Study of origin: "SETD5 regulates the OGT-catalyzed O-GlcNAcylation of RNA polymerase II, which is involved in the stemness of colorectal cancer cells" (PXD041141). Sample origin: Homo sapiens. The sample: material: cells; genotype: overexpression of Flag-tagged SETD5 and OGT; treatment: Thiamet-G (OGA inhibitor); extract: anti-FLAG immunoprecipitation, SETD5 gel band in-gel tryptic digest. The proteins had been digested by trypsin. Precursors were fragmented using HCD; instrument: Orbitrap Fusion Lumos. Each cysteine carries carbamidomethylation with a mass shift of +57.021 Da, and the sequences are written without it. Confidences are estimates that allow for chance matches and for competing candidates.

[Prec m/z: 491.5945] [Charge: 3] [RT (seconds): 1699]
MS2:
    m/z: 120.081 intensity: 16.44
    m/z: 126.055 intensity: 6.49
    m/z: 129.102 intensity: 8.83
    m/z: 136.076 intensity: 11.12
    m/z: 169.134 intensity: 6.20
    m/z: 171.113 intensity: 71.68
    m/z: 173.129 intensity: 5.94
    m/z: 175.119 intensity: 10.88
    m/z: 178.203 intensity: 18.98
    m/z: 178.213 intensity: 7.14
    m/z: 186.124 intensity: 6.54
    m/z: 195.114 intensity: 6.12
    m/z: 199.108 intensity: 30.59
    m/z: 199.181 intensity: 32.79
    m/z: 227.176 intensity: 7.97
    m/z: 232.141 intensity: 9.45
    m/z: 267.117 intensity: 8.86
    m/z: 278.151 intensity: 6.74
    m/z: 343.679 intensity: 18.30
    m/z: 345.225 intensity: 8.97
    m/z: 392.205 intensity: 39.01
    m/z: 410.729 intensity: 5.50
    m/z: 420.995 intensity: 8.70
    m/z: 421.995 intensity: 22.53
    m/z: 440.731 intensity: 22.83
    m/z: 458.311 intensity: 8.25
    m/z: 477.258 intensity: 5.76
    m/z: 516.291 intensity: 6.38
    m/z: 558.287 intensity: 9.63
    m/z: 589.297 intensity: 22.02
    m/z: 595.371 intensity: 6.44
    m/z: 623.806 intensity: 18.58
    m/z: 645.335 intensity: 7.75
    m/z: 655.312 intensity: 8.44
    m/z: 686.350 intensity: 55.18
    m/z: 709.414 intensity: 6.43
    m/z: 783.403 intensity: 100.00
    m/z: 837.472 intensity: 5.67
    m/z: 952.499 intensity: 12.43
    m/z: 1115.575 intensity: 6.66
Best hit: IIMYDQNHLLGR
Certainty: very high, 99%
Calculated mass: 1471.7606 Da
Mass error: +0.7 ppm
Backbone bonds with an ion: 10 of 11
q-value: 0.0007
Protein match: RNA polymerase-associated protein CTR9 homolog (CTR9, Q6PD62)
Residues: 123-134
Measured neutral mass: 1471.762 Da
Order taken from the database: none
Fragment ions: 175.12 (y1), 232.14 (y2), 345.23 (y3), 458.31 (y4), 595.37 (y5), 709.41 (y6), 837.47 (y7), 952.50 (y8), 558.29 (y9^2+), 623.81 (y10^2+), 227.18 (b2), 410.73 (y7-17^2+), 199.18 (a2), 136.08 (immonium Y)